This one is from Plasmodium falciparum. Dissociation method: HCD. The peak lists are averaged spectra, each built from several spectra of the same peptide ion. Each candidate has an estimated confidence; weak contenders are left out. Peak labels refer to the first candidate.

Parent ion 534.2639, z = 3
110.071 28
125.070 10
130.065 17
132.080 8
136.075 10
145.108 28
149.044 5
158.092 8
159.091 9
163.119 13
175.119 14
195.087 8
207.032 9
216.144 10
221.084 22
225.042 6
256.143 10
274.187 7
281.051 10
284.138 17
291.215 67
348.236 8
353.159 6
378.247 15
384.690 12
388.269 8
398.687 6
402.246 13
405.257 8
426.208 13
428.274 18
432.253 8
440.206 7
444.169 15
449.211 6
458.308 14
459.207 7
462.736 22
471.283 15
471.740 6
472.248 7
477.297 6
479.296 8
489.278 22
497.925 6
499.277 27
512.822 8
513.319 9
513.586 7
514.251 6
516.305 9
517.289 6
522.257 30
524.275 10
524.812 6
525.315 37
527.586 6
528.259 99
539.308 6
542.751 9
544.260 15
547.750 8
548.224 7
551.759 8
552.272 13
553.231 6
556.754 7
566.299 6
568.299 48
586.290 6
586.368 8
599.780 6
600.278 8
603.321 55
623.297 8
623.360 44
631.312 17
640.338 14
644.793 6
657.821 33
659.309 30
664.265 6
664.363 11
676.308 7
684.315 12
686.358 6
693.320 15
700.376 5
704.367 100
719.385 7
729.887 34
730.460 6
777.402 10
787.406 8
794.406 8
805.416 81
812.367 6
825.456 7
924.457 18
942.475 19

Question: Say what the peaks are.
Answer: 175.12 y1, 274.19 y2, 402.25 y3, 489.28 y4, 603.32 y5, 704.37 y6, 805.42 y7, 942.48 y8, 471.74 y8(2+), 551.76 y9(2+), 644.79 y10(2+), 693.32 y11(2+), 216.14 b1, 499.28 b3, 659.31 b4, 398.69 b5(2+), 449.21 b6(2+), 556.75 b8(2+), 600.28 b9(2+), 158.09 y1-NH3, 472.25 y4-NH3, 586.29 y5-NH3, 686.36 y6-H2O, 787.41 y7-H2O, 924.46 y8-H2O, 462.74 y8-H2O(2+), 542.75 y9-H2O(2+), 684.32 y11-H2O(2+), 440.21 b6-H2O(2+), 547.75 b8-H2O(2+), 471.28 a3, 631.31 a4, 528.26 parent-H2O(3+), 256.14 internal-PW-CO, 284.14 internal-PW, 444.17 internal-PWC(cam), 110.07 imm(H), 159.09 imm(W), 145.11 intact tag

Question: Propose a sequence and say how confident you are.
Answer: (itraq4)-APWC(cam)HTTNSQVR
Confidence: 0.99
Alternative assignments: -

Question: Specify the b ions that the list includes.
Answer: b1, b3, b4, b5, b6, b8 and b9.

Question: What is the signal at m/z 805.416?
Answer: Ion y7 is the peak at m/z 805.416: the last 7 residues (TTNSQVR), charge 1+.

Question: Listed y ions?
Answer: y1, y2, y3, y4, y5, y6, y7, y8, y9, y10 and y11.